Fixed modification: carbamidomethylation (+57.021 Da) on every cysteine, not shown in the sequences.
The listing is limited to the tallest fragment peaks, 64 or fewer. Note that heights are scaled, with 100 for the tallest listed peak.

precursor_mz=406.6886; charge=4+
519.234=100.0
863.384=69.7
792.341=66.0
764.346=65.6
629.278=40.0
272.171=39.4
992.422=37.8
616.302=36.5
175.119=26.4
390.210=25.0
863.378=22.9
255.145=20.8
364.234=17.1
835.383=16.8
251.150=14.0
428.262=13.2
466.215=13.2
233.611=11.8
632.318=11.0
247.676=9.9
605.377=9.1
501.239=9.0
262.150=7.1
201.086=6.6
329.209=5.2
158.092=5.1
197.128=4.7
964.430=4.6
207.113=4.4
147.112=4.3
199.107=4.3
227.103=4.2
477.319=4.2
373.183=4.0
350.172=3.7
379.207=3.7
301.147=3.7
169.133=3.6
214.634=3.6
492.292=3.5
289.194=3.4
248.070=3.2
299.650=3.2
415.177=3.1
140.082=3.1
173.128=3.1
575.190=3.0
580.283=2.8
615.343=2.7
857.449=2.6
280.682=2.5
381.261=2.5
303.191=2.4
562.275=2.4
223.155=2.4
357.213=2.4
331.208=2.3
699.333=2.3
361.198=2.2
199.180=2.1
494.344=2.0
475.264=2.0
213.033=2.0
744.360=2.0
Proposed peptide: HRGDYYAEISCPR
ID confidence: 99%
Monoisotopic mass: 1622.7260 Da | Error: -0.4 ppm | Matched intensity: 60% | Backbone bonds with an ion: 8 of 12 | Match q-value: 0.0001 | From protein: Conserved secreted protein (stha-3, Q9XWS6) | Observed mass: 1622.725 Da | Order taken from the database: H1-D4, S10-C11
Peak identities: y1-NH3 = 158.092 | y1 = 175.119 | int AE = 201.086 | b4++ = 233.611 | int SC = 248.070 | y2-NH3 = 255.145 | y2 = 272.171 | y3-NH3 = 415.177 | b4 = 466.215 | y4 = 519.234 | b5 = 629.278 | y5 = 632.318 | a6 = 764.346 | b6 = 792.341 | a7 = 835.383 | b7 = 863.378 | a8 = 964.430 | b8 = 992.422

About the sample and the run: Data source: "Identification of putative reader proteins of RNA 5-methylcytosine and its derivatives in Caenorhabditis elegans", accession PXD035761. The material is from Caenorhabditis elegans. Experimental condition: material: whole worm lysate, RNA bait pulldown; time: gravid adult; medium: NGM plates with E. coli HB101. The proteins had been digested by trypsin. Instrument: Q Exactive. These are deconvoluted peaks, so an ion of higher charge, the precursor included, can appear at its 1+ m/z.